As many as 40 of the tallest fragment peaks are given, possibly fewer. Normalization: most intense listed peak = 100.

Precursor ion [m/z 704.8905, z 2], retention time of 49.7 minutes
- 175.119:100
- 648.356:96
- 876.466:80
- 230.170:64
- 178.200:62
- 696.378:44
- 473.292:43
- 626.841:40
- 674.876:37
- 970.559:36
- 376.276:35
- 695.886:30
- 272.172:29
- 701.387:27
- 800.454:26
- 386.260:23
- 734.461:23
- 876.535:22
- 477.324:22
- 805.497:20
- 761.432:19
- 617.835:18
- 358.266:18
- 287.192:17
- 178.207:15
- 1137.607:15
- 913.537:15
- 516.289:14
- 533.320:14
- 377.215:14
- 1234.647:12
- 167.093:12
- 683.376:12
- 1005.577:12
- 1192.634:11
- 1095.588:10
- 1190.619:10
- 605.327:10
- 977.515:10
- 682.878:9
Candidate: [TMT6plex]-GVFDLDTTRR (0.99)
Modified residues: a TMT 6/10/11-plex tag on the N-terminus
Bonds covered: 6 of 9
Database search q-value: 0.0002
Protein: Probable imidazolonepropionase (Amdhd1, Q9DBA8)
Position in protein: 236-245
Organism: Mus musculus
Precursor neutral mass: 1407.766 Da
Order taken from the database: F3-D4, L5-D6, T8-R9
Fragment annotation: y(1) = 175.119, b(4) = 648.356, b(6) = 876.466, tag ion = 230.170, prec-NH3²⁺ = 696.378, prec-H2O²⁺ = 695.886, b(2) = 386.260, b(9)²⁺ = 617.835, a(2) = 358.266, b(1) = 287.192, y(4)-NH3 = 516.289, b(7) = 977.515

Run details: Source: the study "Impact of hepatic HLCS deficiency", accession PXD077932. The biological source of the sample is Mus musculus. Recorded for this sample: run type: fraction series; material: liver; genotype: Hlcs floxed; time: 24 h fasted; tmt mix: eGFP-injected control and iCre-injected Hlcs liver knockout; fraction: 4. Digested with trypsin. Fragment spectra were generated by HCD and measured on Orbitrap Fusion Lumos.